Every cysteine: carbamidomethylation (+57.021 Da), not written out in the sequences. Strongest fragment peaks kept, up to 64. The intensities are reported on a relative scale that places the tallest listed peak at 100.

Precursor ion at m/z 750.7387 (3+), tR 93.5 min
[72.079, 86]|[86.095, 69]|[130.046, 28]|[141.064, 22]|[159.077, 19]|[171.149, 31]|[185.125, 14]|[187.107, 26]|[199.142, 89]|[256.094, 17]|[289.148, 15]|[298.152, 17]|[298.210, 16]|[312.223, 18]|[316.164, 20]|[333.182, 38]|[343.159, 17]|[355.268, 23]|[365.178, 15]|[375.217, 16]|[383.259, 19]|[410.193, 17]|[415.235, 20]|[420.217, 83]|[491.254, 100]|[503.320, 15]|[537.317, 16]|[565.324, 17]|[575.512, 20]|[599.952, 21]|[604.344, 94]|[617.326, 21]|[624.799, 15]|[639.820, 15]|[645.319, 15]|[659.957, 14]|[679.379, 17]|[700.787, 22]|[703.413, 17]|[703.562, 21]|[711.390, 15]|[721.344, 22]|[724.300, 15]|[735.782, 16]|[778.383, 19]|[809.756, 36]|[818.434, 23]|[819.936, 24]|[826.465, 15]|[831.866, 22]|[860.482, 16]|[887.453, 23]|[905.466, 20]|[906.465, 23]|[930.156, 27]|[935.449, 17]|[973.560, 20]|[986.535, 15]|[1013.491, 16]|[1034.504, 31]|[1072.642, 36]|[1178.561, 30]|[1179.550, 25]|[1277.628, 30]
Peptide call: VVLAYLNSLVGSESDVLASASR
Estimated probability: 0.99
Modified residues: none
Molecular formula: C98H164N26O34
Calculated mass: 2249.1903 Da
Bonds covered: 14 of 21
Source protein: Protein disulfide-isomerase (L484_007658, W9RV77)
Residues: 223-244
Precursor neutral mass: 2249.194 Da
Residues the ladder does not order: Y5-S8, G11-S12, A20-R22
Labelled peaks: 333.182 (y(3)); 420.217 (y(4)); 491.254 (y(5)); 604.344 (y(6)); 703.413 (y(7)); 818.434 (y(8)); 905.466 (y(9)); 1034.504 (y(10)); 1178.561 (y(12)); 1277.628 (y(13)); 199.142 (b(2)); 312.223 (b(3)); 383.259 (b(4)); 860.482 (b(8)); 973.560 (b(9)); 1072.642 (b(10)); 316.164 (y(3)-NH3); 887.453 (y(9)-H2O); 171.149 (a(2)); 355.268 (a(4)); 141.064 (internal-AS-H2O); 159.077 (internal-AS); 72.079 (V immonium); 86.095 (L/I immonium)

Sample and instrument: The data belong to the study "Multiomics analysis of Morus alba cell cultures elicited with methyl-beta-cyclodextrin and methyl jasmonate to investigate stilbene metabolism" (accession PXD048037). The sample was sourced from Morus alba. Sample conditions: material: suspension culture cells; extract: total protein, phenol extraction, tryptic digest. The proteins were cleaved with trypsin. Measured on 6550 iFunnel Q-TOF LC/MS (CID).